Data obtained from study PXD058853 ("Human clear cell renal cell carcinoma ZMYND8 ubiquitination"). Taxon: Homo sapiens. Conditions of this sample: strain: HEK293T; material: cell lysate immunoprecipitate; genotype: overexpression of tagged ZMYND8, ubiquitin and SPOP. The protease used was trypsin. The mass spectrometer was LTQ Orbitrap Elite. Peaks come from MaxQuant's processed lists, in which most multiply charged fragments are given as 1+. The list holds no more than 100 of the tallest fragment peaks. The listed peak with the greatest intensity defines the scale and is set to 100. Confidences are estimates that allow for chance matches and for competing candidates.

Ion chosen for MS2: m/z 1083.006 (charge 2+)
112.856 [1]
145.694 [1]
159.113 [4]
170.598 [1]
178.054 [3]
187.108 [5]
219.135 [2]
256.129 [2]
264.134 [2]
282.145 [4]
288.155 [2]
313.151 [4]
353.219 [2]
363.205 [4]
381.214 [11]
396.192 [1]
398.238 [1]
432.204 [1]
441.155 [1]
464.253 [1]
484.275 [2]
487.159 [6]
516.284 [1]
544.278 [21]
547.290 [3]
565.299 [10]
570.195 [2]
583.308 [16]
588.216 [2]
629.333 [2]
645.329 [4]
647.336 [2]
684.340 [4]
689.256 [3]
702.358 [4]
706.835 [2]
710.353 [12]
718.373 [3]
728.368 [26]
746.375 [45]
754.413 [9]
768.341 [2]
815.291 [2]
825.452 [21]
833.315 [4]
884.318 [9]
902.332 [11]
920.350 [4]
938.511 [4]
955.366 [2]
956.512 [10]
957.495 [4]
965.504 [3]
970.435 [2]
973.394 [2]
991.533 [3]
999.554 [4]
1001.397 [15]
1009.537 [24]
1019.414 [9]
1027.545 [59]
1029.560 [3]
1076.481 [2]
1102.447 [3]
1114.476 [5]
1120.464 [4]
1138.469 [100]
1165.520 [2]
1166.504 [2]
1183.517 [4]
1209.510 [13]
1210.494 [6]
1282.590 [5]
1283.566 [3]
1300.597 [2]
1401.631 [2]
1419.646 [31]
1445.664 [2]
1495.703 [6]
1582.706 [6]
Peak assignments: int. SV-CO 159.113, int. SV 187.108, y2 219.135, b3-H2O 282.145, y3-H2O 288.155, int. PPSV 381.214, int. PGC(cam)GD 487.159, int. PPSVY 544.278, b6-H2O 565.299, b6 583.308, b7-H2O 728.368, b7 746.375, b9 956.512, a10 999.554, b10-H2O 1009.537, b10 1027.545, y12-H2O 1120.464, y12 1138.469, y13 1209.510, y15-H2O 1401.631, y15 1419.646, b15-H2O 1495.703, y16 1582.706
ID: TTPPSVYPLAPGC(cam)GDTTGSSVT
Conf.: 60%
Precursor neutral mass: 2163.997 Da